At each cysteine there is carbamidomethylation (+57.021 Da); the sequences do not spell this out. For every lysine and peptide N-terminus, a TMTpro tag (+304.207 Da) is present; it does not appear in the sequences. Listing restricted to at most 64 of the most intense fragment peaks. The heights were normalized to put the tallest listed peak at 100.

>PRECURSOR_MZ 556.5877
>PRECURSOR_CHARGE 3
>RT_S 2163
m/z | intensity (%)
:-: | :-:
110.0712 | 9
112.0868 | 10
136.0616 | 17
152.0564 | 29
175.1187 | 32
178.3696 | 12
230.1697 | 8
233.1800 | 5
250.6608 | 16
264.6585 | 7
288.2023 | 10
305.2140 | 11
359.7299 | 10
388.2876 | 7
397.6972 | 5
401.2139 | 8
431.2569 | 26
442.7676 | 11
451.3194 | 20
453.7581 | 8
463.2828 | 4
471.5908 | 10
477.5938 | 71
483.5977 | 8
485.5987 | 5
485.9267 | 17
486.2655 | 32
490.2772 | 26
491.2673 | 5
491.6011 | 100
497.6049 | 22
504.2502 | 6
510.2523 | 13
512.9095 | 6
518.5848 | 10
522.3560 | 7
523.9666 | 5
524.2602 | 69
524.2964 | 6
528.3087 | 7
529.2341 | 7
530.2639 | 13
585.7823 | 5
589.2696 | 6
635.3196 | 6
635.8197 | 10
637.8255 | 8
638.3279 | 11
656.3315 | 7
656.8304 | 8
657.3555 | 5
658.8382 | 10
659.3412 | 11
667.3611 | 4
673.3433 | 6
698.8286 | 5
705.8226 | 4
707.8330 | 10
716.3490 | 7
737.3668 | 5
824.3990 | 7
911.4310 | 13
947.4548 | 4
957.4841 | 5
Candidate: GS(+79.97)PMSSGGHPVDR (high)
Mods: phosphorylation on S2
Formula: C59[13C]7H108N19[15N]2O25PS
Calculated mass: 1666.7459 Da
Precursor mass error: -2.8 ppm
Intensity explained: 19%
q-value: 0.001
Measured neutral mass: 1666.741 Da
Ion assignments:
110.0712,Imm-H
112.0868,Imm-R-NH3
175.1187,y1
305.2140,tag ion
431.2569,b2-H3PO4
486.2655,y4
528.3087,b3-H3PO4
529.2341,b2
737.3668,y7
824.3990,y8
911.4310,y9
947.4548,b8-H3PO4

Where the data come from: Species sampled: Mus musculus. Conditions of this sample: material: pancreas tissue; extract: phosphopeptide enrichment (Fe-NTA). The protease here was trypsin. Measured on Orbitrap Fusion Lumos (HCD).